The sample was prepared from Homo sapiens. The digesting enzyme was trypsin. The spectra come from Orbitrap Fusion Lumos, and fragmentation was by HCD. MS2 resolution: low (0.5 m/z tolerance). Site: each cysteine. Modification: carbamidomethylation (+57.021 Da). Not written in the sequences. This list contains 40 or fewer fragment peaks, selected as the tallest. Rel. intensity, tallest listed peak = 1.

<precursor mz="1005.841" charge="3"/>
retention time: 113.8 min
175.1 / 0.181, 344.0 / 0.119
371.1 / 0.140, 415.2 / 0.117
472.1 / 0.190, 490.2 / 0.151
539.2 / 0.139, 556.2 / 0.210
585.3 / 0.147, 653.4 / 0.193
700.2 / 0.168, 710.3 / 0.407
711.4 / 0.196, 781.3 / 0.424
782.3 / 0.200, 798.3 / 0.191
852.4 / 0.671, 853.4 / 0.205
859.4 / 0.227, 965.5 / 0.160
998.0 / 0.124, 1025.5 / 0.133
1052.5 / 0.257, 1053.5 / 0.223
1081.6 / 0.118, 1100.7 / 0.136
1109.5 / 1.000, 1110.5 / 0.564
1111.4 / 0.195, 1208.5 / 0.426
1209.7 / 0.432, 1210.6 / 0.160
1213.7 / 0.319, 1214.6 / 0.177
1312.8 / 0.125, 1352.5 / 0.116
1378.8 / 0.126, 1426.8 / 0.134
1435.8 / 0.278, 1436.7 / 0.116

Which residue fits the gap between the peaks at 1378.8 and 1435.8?
Gap 57.0: glycine (G), residue mass 57.0.

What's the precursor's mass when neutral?
3014.501 Da, obtained as 3 × (m/z − 1.00728).

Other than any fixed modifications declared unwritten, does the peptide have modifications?
Modifications to report: none.

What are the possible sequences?
GQSALVGSSYMSALEVGGLVGSIAAGYLSDR
Probability: 0.99

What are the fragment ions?
m/z 1109.5: y11
m/z 852.4: y8
m/z 1110.5: y11 M+1
m/z 1208.5: y12
m/z 781.3: y7
m/z 710.3: y6
m/z 1435.8: y15
m/z 1052.5: y10
m/z 556.2: b6
m/z 853.4: y8 M+1
m/z 782.3: y7 M+1
m/z 711.4: y6 M+1
m/z 653.4: y5
m/z 472.1: y4-H2O
m/z 175.1: y1
m/z 700.2: b8
m/z 965.5: y9
m/z 490.2: y4
m/z 585.3: a7 or b12²⁺
m/z 539.2: b6-NH3
m/z 1378.8: y14
m/z 344.0: b4
m/z 1081.6: b11
m/z 1436.7: y15 M+1
m/z 1352.5: b14